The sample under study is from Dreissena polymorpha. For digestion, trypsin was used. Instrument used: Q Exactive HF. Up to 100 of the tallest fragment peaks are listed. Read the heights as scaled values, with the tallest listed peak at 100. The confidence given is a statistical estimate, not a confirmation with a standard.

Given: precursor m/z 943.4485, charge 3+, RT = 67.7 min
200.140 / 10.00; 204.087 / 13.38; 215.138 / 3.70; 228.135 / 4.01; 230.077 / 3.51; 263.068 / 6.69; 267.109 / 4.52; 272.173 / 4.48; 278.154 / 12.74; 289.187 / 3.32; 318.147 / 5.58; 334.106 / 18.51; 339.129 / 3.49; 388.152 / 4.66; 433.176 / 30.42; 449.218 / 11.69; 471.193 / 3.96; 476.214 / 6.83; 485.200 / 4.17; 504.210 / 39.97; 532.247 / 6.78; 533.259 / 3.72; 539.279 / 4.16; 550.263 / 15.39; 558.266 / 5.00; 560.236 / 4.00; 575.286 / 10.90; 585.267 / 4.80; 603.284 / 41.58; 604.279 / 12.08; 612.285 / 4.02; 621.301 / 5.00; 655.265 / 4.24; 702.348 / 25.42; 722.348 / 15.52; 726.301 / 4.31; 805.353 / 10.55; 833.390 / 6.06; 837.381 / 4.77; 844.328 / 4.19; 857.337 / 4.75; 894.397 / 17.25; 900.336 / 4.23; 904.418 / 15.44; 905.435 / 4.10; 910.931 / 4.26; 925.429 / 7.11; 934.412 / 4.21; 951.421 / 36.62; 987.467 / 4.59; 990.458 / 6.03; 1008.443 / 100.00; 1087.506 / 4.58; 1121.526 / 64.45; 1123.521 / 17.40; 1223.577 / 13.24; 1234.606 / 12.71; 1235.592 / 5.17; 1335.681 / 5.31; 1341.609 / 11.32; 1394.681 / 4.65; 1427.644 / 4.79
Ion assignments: 200.14 -> y2-H2O, 215.14 -> TI internal, 228.14 -> IGG internal, 230.08 -> GGD internal, 263.07 -> M(+15.99)D internal, 289.19 -> y3, 318.15 -> b3, 334.11 -> M(+15.99)DA internal, 433.18 -> b4, 449.22 -> y4, 476.21 -> y10^2, 504.21 -> b5, 532.25 -> y5-H2O, 539.28 -> b6-CH4SO, 550.26 -> y5, 575.29 -> a6, 585.27 -> b6-H2O, 603.28 -> b6, 604.28 -> y6-NH3, 621.30 -> y6, 702.35 -> b7, 722.35 -> y7, 833.39 -> b8, 837.38 -> y8, 894.40 -> y9, 904.42 -> b9, 951.42 -> y10, 987.47 -> b10-H2O, 1008.44 -> y11, 1121.53 -> y12, 1234.61 -> y13
Putative peptide: AVM(+15.99)DAVVMATENGSTTIIGGGDTATC(+57.02)AAK (prob. 90%)
Modifications: oxidation on M3 and carbamidomethylation on C26; Elemental formula: C114H194N32O45S3; Calculated monoisotopic mass: 2827.3038 Da; Intensity explained: 74%; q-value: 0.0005; Species: Dreissena polymorpha; Order not fixed by the main ion series: A1-M3, T10-T16, A27-K29